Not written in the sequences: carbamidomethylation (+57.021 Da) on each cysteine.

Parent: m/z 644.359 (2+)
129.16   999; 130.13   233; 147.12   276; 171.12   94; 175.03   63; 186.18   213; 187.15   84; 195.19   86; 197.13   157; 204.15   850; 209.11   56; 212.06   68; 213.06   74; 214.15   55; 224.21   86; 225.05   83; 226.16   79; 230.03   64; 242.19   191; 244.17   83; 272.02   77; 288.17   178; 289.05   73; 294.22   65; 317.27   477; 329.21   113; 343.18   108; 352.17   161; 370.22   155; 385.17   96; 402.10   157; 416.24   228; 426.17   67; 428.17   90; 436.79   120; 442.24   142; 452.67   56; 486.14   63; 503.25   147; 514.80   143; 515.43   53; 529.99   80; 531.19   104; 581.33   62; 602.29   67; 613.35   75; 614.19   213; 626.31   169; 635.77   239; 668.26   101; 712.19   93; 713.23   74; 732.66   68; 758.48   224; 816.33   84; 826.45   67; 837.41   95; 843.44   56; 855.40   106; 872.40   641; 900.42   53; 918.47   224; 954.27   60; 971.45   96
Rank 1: KLQCLNDVLGK - high
Monoisotopic mass: 1286.7017 Da | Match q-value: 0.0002
What each peak is: 129.16 y1-H2O, 147.12 y1, 186.18 y2-H2O, 204.15 y2, 224.21 b2-H2O, 242.19 b2, 317.27 y3, 352.17 b3-H2O, 370.22 b3, 416.24 y4, 531.19 y5, 626.31 b5-NH3, 758.48 y7, 855.40 b7-NH3, 872.40 b7, 900.42 y8-H2O, 918.47 y8, 971.45 b8

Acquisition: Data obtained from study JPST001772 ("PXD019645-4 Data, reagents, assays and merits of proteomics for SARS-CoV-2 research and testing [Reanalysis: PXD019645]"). Digestion protease: trypsin. Mass spectrometer used: Orbitrap Fusion Lumos. Fragment masses are of low resolution, good to about 0.5 m/z.